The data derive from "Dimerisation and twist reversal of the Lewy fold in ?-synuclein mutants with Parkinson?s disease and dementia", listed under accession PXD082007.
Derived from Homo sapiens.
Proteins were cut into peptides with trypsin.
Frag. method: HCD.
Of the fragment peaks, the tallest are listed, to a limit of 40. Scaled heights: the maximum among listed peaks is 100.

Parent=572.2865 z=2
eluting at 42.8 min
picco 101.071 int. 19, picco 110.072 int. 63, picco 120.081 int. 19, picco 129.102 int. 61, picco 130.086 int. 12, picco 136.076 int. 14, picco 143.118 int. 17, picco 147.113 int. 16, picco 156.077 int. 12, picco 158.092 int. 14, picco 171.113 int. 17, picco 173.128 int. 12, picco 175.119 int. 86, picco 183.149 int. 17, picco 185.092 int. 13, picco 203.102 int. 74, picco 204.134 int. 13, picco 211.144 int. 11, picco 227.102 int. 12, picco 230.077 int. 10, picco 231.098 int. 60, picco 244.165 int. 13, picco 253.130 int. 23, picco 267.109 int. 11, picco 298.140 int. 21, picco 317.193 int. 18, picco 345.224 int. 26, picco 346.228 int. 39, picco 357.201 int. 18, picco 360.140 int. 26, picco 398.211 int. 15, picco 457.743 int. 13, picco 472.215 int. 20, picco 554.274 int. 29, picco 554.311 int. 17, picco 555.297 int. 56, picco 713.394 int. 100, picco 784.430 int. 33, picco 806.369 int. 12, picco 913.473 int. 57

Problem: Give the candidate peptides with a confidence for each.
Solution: TEEAPALDAAR
Confidence in the match: 99%

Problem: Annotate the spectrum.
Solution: 158.092 [y1-NH3], 175.119 [y1], 203.102 [a2], 231.098 [b2], 298.140 [internal EAP], 317.193 [y3], 357.201 [y7 2+], 360.140 [b3], 713.394 [y7], 784.430 [y8], 913.473 [y9]

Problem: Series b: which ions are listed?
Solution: b2 and b3.

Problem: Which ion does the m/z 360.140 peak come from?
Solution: m/z: 360.140 | Ion: b3 | Description: the first 3 residues (TEE), charge 1+